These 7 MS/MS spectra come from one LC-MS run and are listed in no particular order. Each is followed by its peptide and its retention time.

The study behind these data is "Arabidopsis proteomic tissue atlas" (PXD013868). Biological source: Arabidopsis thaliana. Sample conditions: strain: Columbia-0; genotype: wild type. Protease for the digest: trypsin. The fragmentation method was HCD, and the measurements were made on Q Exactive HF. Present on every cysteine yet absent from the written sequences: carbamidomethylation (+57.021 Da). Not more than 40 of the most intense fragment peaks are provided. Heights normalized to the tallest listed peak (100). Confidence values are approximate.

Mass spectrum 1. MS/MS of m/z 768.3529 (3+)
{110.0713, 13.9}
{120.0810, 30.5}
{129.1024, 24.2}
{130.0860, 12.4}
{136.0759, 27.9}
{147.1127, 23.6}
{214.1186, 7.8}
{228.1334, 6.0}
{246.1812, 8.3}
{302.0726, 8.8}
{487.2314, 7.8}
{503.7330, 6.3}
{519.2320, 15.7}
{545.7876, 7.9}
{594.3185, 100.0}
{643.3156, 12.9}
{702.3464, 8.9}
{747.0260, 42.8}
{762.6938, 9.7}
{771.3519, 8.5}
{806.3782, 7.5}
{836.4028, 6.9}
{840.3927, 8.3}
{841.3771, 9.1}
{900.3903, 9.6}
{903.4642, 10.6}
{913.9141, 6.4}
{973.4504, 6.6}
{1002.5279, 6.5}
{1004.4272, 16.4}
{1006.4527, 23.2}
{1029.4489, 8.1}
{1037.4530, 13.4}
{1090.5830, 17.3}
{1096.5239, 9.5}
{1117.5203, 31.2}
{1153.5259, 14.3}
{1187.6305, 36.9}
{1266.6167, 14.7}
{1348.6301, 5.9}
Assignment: RATGQEYAEFLHEFM(ox)CAVK
Match confidence: strong
Ions assigned:
mz,ion
110.0713,immonium H
120.0810,immonium F
129.1024,y1-H2O
130.0860,y1-NH3
136.0759,immonium Y
147.1127,y1
246.1812,y2
487.2314,y8-CH4SO++
503.7330,b9++
519.2320,y8++
643.3156,b6
747.0260,precursor-CH4SO+++
771.3519,y6
806.3782,b7
840.3927,b14++
900.3903,y7
913.9141,b15++
973.4504,y8-CH4SO
1006.4527,b9
1029.4489,b17++
1037.4530,y8
1153.5259,b10
1266.6167,b11
RT (min): 91.5

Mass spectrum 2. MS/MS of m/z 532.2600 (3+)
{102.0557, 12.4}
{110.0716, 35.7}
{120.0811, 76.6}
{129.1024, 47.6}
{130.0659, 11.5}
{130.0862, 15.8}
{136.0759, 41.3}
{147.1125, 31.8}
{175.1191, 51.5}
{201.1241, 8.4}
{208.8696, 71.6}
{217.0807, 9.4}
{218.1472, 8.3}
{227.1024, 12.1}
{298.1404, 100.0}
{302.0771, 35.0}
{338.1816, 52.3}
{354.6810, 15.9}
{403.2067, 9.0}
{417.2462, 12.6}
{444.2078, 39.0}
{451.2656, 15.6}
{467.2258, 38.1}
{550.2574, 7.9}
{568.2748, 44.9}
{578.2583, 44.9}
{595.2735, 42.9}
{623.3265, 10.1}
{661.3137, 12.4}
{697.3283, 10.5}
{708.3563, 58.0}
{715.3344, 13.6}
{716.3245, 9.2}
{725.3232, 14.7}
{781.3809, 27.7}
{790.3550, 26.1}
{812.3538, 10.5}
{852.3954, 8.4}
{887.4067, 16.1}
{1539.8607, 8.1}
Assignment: HRWDLPEEDGAAAK
Match confidence: very strong
Ions assigned:
mz,ion
102.0557,immonium E
110.0716,immonium H
129.1024,y1-H2O
130.0862,y1-NH3
147.1125,y1
201.1241,y2-NH3
218.1472,y2
227.1024,int. PE
298.1404,b4++
354.6810,b5++
403.2067,b6++
417.2462,y5
444.2078,y9++
595.2735,b4
661.3137,y7
708.3563,b5
716.3245,b13-NH3++
790.3550,y8
887.4067,y9
RT (min): 46.7

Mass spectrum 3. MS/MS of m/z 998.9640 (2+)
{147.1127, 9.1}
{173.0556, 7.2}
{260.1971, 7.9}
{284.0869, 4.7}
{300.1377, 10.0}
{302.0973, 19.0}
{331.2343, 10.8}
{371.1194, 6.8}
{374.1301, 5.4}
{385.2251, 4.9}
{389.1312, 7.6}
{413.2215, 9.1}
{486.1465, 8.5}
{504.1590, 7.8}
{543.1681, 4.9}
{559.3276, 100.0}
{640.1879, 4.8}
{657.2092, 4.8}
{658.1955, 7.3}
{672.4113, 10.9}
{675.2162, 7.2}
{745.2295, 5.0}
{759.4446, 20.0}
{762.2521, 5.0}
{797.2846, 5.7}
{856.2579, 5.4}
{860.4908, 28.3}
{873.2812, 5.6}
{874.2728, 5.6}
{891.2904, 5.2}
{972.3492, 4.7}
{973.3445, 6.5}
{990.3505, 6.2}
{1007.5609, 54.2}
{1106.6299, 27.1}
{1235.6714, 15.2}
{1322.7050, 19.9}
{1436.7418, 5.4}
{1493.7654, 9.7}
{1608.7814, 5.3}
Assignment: DGESDGNSEVFTSLPMAIK
Match confidence: very strong
Ions assigned:
mz,ion
147.1127,y1
173.0556,b2
260.1971,y2
284.0869,b3-H2O
300.1377,int. PMA
302.0973,b3
331.2343,y3
371.1194,b4-H2O
374.1301,int. SDGN
389.1312,b4
413.2215,int. LPMA
486.1465,b5-H2O
504.1590,b5
543.1681,b6-H2O
559.3276,y5
657.2092,b7-H2O
658.1955,b7-NH3
672.4113,y6
675.2162,b7
745.2295,b8-NH3
759.4446,y7
762.2521,b8
860.4908,y8
873.2812,b9-H2O
874.2728,b9-NH3
891.2904,b9
972.3492,b10-H2O
973.3445,b10-NH3
1007.5609,y9
1106.6299,y10
1235.6714,y11
1322.7050,y12
1436.7418,y13
1493.7654,y14
1608.7814,y15
RT (min): 93.3

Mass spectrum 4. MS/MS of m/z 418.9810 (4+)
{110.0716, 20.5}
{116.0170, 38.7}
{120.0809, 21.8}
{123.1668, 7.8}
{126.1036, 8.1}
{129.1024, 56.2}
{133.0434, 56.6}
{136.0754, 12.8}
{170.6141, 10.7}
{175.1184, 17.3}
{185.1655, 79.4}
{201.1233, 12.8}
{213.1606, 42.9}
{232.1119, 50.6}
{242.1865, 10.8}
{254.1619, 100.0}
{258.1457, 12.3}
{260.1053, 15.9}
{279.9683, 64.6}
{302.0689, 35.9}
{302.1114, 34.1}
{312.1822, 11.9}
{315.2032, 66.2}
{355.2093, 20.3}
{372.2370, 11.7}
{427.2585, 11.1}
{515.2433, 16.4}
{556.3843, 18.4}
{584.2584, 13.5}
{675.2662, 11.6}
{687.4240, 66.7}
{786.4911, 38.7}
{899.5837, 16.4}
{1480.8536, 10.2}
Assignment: RPTCCVLVMLKPAK
Match confidence: very strong
Ions assigned:
mz,ion
129.1024,y1-H2O
133.0434,immonium C(cam)
201.1233,y2-NH3
254.1619,b2
315.2032,y3
355.2093,b3
515.2433,b4
556.3843,y5
675.2662,b5
687.4240,y6
786.4911,y7
899.5837,y8
RT (min): 62.1

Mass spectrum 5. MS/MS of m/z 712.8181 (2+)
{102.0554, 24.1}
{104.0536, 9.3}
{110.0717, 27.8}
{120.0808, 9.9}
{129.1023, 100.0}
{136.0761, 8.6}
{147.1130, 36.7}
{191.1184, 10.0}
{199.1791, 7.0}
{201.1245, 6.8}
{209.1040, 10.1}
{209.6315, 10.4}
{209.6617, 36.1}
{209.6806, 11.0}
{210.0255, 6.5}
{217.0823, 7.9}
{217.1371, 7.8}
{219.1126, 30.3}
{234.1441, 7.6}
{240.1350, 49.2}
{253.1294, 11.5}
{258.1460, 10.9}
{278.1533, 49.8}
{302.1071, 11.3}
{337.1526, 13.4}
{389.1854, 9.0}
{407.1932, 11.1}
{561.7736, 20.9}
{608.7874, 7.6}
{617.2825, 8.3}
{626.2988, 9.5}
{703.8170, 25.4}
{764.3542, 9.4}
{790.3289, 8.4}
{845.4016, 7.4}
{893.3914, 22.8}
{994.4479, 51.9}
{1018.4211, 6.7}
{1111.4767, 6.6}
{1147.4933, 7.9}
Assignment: (ac)-MEKTEEEVEMK
Match confidence: very strong
Ions assigned:
mz,ion
102.0554,immonium E
104.0536,immonium M
129.1023,y1-H2O
147.1130,y1
278.1533,y2
389.1854,y3-H2O
407.1932,y3
561.7736,y9++
617.2825,y10-H2O++
626.2988,y10++
703.8170,precursor-H2O++
764.3542,y6
790.3289,b6
893.3914,y7
994.4479,y8
1018.4211,b8
1147.4933,b9
RT (min): 58.6

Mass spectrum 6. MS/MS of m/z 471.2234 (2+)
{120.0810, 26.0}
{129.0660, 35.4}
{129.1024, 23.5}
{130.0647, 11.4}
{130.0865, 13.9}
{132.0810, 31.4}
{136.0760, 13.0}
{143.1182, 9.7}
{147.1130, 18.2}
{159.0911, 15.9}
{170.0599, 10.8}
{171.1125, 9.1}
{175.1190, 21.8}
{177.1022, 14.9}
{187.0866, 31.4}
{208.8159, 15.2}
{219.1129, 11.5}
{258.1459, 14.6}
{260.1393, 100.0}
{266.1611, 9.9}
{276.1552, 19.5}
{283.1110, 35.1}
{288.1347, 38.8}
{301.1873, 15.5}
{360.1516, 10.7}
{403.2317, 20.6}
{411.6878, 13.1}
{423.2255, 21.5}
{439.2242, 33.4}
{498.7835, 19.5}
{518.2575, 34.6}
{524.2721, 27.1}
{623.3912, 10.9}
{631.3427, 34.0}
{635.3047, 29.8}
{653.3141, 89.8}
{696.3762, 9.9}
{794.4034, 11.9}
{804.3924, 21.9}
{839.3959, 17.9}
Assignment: M(ox)YLDLDR
Match confidence: strong
Ions assigned:
mz,ion
136.0760,immonium Y
175.1190,y1
283.1110,a2
403.2317,y3
439.2242,precursor-CH4SO++
518.2575,y4
631.3427,y5
794.4034,y6
Likely also present: TWETFEK [z=2] - y1 147.1130, y2 276.1552, b2 288.1347, y3 423.2255, y4 524.2721, y5 653.3141, y6 839.3959
RT (min): 55.5

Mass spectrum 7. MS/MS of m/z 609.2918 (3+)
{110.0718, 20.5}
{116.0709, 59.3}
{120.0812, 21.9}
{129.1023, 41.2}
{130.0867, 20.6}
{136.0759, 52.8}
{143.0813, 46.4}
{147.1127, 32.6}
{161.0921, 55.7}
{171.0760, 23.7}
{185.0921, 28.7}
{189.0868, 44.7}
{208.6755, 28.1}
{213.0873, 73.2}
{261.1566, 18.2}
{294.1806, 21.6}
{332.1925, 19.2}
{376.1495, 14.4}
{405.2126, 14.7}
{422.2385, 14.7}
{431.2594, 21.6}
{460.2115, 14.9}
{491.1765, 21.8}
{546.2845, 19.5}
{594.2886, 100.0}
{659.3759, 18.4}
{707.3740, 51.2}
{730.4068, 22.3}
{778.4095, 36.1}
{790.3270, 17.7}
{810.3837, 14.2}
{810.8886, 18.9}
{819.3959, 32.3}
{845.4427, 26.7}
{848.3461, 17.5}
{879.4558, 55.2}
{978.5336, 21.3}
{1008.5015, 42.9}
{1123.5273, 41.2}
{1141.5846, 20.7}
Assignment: STEETHYVTALGDQFK
Match confidence: very strong
Ions assigned:
mz,ion
110.0718,immonium H
120.0812,immonium F
129.1023,y1-H2O
130.0867,y1-NH3
136.0759,immonium Y
147.1127,y1
161.0921,a2
171.0760,b2-H2O
189.0868,b2
294.1806,y2
405.2126,y3-NH3
422.2385,y3
594.2886,y5
707.3740,y6
778.4095,y7
810.3837,y14-H2O++
810.8886,y14-NH3++
819.3959,y14++
848.3461,b7
879.4558,y8
978.5336,y9
1141.5846,y10
RT (min): 67.8